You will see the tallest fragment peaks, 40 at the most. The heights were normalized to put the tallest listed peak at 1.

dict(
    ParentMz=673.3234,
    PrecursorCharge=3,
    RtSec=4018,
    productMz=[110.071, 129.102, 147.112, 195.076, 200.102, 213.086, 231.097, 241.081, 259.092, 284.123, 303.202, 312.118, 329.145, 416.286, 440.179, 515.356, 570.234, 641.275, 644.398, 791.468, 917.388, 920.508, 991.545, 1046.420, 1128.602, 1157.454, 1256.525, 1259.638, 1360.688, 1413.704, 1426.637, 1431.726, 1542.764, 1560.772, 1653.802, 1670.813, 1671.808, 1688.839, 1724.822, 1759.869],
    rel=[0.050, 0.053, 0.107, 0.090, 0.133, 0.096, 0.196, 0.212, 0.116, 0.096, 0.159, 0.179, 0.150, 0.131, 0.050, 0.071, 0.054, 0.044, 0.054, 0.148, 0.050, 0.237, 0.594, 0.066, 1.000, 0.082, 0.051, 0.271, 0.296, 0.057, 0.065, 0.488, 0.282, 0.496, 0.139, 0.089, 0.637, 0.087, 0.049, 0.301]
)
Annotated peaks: 110.071 is imm(H) | 129.102 is y1-H2O | 147.112 is y1 | 200.102 is internal AQ | 231.097 is a2 | 241.081 is b2-H2O | 259.092 is b2 | 303.202 is y3 | 312.118 is b3-H2O | 329.145 is internal EAQ | 416.286 is y4 | 440.179 is b4-H2O | 515.356 is y5 | 644.398 is y6 | 791.468 is y7 | 920.508 is y8 | 991.545 is y9 | 1128.602 is y10 | 1259.638 is y11 | 1360.688 is y12 | 1413.704 is y13-H2O | 1431.726 is y13 | 1542.764 is y14-H2O | 1560.772 is y14 | 1670.813 is y15-H2O | 1671.808 is y15-NH3 | 1688.839 is y15 | 1759.869 is y16
Rank 1: EEAQEATMHAEFEVLGVK
Certainty: high
Other contenders: none
Modifications: none; Formula: C87H136N22O31S; Mass error: +1.0 ppm; Precursor neutral mass: 2016.948 Da; Order not shown by the fragments: G16-V17

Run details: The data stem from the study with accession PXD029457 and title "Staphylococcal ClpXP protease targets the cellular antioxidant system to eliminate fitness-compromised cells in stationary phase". The origin of the sample is Staphylococcus aureus. The study asks how Staphylococcus aureus maintains population fitness in stationary phase after growth with excess glucose, proposing that acetate-induced protein damage triggers ClpXP-dependent cell death by degrading antioxidant capacity. Proteomes of a clpP mutant and wild type were compared in stationary phase, with three biological replicates per group. Protease for the digest: trypsin. Note that the instrument was Orbitrap Fusion Lumos.